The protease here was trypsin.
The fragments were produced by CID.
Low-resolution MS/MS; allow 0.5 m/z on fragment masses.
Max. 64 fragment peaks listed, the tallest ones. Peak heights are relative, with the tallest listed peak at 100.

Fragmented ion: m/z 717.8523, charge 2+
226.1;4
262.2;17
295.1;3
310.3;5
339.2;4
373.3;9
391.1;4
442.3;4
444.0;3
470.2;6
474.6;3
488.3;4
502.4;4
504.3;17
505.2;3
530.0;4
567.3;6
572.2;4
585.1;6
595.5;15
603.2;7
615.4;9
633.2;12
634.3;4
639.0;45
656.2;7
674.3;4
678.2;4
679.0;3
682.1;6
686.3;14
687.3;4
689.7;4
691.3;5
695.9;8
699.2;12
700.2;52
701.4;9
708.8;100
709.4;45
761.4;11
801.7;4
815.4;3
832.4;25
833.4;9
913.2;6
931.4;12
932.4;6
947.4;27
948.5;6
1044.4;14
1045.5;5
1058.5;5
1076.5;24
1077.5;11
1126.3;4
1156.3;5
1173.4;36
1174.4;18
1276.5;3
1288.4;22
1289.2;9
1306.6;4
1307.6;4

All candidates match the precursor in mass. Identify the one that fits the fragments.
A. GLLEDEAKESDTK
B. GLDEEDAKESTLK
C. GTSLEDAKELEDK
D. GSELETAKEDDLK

Answer: C
b and y ions matched to peaks: 3 for A, 3 for B, 20 for C and 2 for D.

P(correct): 99%
Assigned peaks: parent-H2O++ 708.8, y11++ 639.0, b11+ 1173.4, y8+ 947.4, y7+ 832.4, y9+ 1076.5, b12+ 1288.4, b11+ iso1 1174.4, y2+ 262.2, y4+ 504.3, y10++ 595.5, b10+ 1044.4, y5+ 633.2, b9+ 931.4, y9+ iso1 1077.5, y6+ 761.4, y7+ iso1 833.4, b12+ iso1 1289.2, b6+ 603.2, b7-H2O+ 656.2, y8+ iso1 948.5, b5-H2O+ 470.2, b9+ iso1 932.4, b10+ iso1 1045.5, y9-H2O+ 1058.5, b7+ 674.3, y5+ iso1 634.3, y3+ 391.1, b5+ 488.3, y7-NH3+ 815.4, y4+ iso1 505.2